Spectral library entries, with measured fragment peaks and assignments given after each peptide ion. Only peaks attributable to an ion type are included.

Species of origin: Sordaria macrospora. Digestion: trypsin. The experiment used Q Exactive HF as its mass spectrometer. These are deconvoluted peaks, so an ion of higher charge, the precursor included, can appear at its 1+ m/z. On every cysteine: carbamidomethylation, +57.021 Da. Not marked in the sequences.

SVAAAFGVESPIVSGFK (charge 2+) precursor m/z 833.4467
120.08:24.22% = F immonium
129.10:10.52% = y1-H2O
130.09:5.44% = y1-NH3
143.08:10.62% = internal AA
147.11:10.13% = y1
159.11:29.10% = a2
169.10:5.46% = b2-H2O
183.15:4.46% = internal PI-CO
187.11:37.16% = b2
201.12:5.90% = internal VE-CO
211.14:5.63% = internal PI
214.12:17.75% = internal AAA
229.12:5.76% = internal VE
240.13:13.35% = b3-H2O
242.15:4.68% = internal VAA
258.15:66.99% = b3
301.19:8.09% = a4
311.17:45.43% = b4-H2O
314.14:5.86% = internal ESP
329.18:40.33% = b4
351.20:10.02% = y3
372.23:11.68% = a5
382.21:43.80% = b5-H2O
397.25:5.12% = internal SPIV
400.22:20.75% = b5
433.21:4.51% = internal FGVE
438.24:48.97% = y4
529.28:8.81% = b6-H2O
537.30:29.71% = y5
586.30:10.94% = b7-H2O
747.44:45.24% = y7
945.51:9.20% = y9-H2O
963.52:61.04% = y9
1062.58:26.32% = y10
1119.61:100.00% = y11
1266.67:63.92% = y12
1337.71:27.44% = y13
1408.76:4.99% = y14
Estimated confidence: 0.99

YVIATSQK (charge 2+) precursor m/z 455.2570
72.08:21.86% = V immonium
74.06:1.33% = T immonium
84.05:2.84% = Q-NH3 immonium
84.08:7.22% = K-NH3 immonium
86.10:31.86% = L/I immonium
101.07:6.12% = Q immonium
129.10:14.34% = y1-H2O
130.09:5.01% = y1-NH3
136.08:93.65% = Y immonium
147.11:10.34% = y1
157.13:2.95% = internal IA-CO
173.09:3.58% = internal AT
185.13:4.79% = internal IA
189.09:1.14% = internal TS
216.10:4.98% = internal SQ
235.14:100.00% = a2
257.16:4.50% = y2-H2O
258.14:6.21% = y2-NH3
263.14:29.05% = b2
275.17:5.64% = y2
286.18:1.21% = internal IAT
315.19:1.23% = y6-H2O(2+)
317.15:1.18% = internal TSQ
362.20:11.54% = y3
388.18:1.65% = internal ATSQ
463.25:17.69% = y4
516.27:3.76% = y5-H2O
534.29:24.69% = y5
629.37:2.56% = y6-H2O
630.35:1.03% = y6-NH3
647.37:52.98% = y6
746.44:4.10% = y7
Estimated confidence: 0.99

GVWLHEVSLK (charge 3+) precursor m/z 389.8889
84.08:12.50% = K-NH3 immonium
86.10:31.84% = L/I immonium
110.07:16.70% = H immonium
129.10:100.00% = a2
130.09:15.38% = y1-NH3
147.11:19.10% = y1
157.10:9.56% = b2
159.09:24.87% = W immonium
215.14:5.30% = y4-NH3(2+)
251.15:6.95% = internal LH
260.20:4.03% = y2
267.11:6.22% = internal HE
347.23:4.94% = y3
348.17:3.77% = internal HEV-H2O
366.18:4.75% = internal HEV
380.19:3.28% = internal LHE
437.23:4.27% = internal WLH
446.30:7.12% = y4
453.21:2.60% = internal HEVS
506.28:3.56% = y8(2+)
575.34:9.21% = y5
712.40:51.46% = y6
825.49:13.71% = y7
994.54:10.09% = y8-NH3
Estimated confidence: 0.99

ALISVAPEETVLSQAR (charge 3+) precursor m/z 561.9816
157.13:36.01% = a2
159.11:4.54% = internal SV-CO
169.10:4.80% = internal AP
173.13:8.82% = internal IS-CO
175.12:15.14% = y1
185.13:29.25% = b2
187.11:7.90% = internal SV
199.11:8.01% = internal PE-CO
201.12:8.63% = internal IS
227.10:15.83% = internal PE
240.13:4.60% = internal SVA-H2O
246.16:5.73% = y2
258.15:5.76% = internal SVA
298.21:4.62% = b3
356.15:18.96% = internal PEE
367.23:5.28% = b4-H2O
374.21:7.82% = y3
457.20:7.01% = internal PEET
461.25:63.53% = y4
466.30:4.70% = b5-H2O
537.34:4.14% = b6-H2O
574.33:100.00% = y5
673.40:23.68% = y6
774.45:15.36% = y7
903.49:14.77% = y8
1032.53:5.94% = y9
1111.58:15.99% = y10-H2O
1129.59:32.23% = y10
Estimated confidence: 0.99

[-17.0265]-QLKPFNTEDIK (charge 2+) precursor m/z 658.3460
129.10:100.00% = y1-H2O
130.09:11.91% = y1-NH3
147.11:29.32% = y1
197.13:3.95% = a2
242.19:4.90% = y2-H2O
260.20:33.08% = y2
375.22:3.28% = y3
605.31:5.54% = y5
704.29:15.66% = internal PFNTED
719.36:4.23% = y6
866.43:3.40% = y7
945.47:4.03% = y8-H2O
963.48:42.92% = y8
1056.50:17.49% = b9
Estimated confidence: 0.99